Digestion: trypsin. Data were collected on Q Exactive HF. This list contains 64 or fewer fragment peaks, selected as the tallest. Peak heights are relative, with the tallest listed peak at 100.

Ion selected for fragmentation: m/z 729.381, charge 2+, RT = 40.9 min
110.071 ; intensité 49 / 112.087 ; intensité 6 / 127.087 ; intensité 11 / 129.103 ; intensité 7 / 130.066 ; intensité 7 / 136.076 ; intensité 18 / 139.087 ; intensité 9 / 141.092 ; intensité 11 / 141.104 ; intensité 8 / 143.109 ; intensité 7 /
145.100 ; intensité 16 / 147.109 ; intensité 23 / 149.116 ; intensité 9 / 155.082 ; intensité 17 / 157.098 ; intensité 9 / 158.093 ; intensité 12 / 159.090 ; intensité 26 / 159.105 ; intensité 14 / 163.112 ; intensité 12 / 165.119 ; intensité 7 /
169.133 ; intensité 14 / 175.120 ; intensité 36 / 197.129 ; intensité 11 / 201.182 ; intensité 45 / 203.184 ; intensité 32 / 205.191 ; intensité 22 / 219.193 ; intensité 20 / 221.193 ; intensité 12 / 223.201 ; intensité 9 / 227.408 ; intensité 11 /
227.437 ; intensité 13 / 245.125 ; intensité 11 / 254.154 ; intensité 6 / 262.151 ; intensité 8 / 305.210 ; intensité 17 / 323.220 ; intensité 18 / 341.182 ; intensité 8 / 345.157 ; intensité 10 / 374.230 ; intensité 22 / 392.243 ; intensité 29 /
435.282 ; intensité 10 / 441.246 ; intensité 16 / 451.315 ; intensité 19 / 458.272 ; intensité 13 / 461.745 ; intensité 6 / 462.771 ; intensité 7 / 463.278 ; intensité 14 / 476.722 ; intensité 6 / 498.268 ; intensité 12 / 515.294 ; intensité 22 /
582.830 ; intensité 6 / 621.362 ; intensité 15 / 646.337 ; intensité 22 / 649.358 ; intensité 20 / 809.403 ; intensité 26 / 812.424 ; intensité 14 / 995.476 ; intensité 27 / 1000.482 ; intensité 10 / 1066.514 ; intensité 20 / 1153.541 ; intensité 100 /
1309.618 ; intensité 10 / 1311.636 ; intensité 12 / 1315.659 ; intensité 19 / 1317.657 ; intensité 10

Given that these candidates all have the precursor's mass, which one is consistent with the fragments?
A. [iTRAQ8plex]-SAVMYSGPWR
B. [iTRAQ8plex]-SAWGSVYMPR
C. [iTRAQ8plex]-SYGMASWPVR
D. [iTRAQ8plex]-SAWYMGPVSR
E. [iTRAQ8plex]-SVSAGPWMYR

D

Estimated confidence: 99%
Peak assignments:
- 175.12: y(1)+
- 392.24: b(1)+
- 995.48: y(8)+
- 809.40: y(7)+
- 159.09: Imm-W
- 646.34: y(6)+
- 515.29: y(5)+
- 649.36: b(3)+
- 1066.51: y(9)+
- 136.08: Imm-Y
- 305.21: whole tag
- 441.25: y(4)-NH3+
- 621.36: a(3)+
- 463.28: b(2)+
- 812.42: b(4)+
- 458.27: y(4)+
- 498.27: y(5)-NH3+
- 158.09: y(1)-NH3+
- 245.13: y(2)-NH3+
- 1000.48: b(6)+
- 435.28: a(2)+
- 341.18: internal GPVS
- 262.15: y(2)+
- 112.09: Imm-R-NH3